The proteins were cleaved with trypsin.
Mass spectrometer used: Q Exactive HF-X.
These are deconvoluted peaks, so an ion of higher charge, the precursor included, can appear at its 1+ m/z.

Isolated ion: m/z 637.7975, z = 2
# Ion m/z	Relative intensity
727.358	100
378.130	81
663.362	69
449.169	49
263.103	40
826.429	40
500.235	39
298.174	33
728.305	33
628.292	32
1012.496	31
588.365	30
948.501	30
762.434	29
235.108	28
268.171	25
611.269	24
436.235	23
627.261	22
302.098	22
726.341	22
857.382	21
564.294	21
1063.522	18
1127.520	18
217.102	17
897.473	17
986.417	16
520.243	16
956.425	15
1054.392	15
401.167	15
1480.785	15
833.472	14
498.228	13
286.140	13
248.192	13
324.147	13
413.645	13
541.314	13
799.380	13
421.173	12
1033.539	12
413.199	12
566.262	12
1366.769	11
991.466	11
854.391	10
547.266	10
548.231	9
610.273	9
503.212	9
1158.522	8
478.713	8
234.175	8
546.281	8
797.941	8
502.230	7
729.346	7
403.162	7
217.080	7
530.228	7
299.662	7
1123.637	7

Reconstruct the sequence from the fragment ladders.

The neutral mass is 1273.580 Da for the 2+ precursor at m/z 637.7975.

y ladder as read from the C-terminus, with water plus a proton (19.018) as the base:
y? 298.174: +279.156 = a stretch of undetermined residues
y? 413.199: +115.025 = D
y? 500.235: +87.036 = S
y? 628.292: +128.057 = Q
y? 727.358: +99.066 = V
y? 826.429: +99.071 = V
y? 897.473: +71.044 = A
y? 1012.496: +115.023 = D
y? 1127.520: +115.024 = D
From the final y ion to the whole peptide (MH+): 147.07 = F

b series from the N-terminal end, starting value H+ (1.007):
b2 263.103: +262.096 = a gap that could be D + F, or M + M
b3 378.130: +115.027 = D
b4 449.169: +71.039 = A
b5 548.231: +99.062 = V

Together the steps give FDDAVVQSD[279.156 Da], with each open stretch written as its mass.

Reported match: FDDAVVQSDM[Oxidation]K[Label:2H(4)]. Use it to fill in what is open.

Gap 279.156 -> M[Oxidation]K[Label:2H(4)] (279.155)
Total: 1273.580 Da calculated, 1273.580 Da from the precursor.

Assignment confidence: confident, 99%
Interpreted peaks: 234.175 is y2-CH4SO; 235.108 is a2; 263.103 is b2; 286.140 is internal DAV; 298.174 is y2; 302.098 is internal DDA; 378.130 is b3; 401.167 is internal DDAV; 413.199 is y3; 421.173 is a4; 436.235 is y4-CH4SO; 449.169 is b4; 500.235 is y4; 520.243 is a5; 530.228 is b5-H2O; 548.231 is b5; 564.294 is y5-CH4SO; 610.273 is y5-H2O; 611.269 is y5-NH3; 628.292 is y5; 663.362 is y6-CH4SO; 727.358 is y6; 762.434 is y7-CH4SO; 826.429 is y7; 833.472 is y8-CH4SO; 897.473 is y8; 948.501 is y9-CH4SO; 1012.496 is y9; 1063.522 is y10-CH4SO; 1127.520 is y10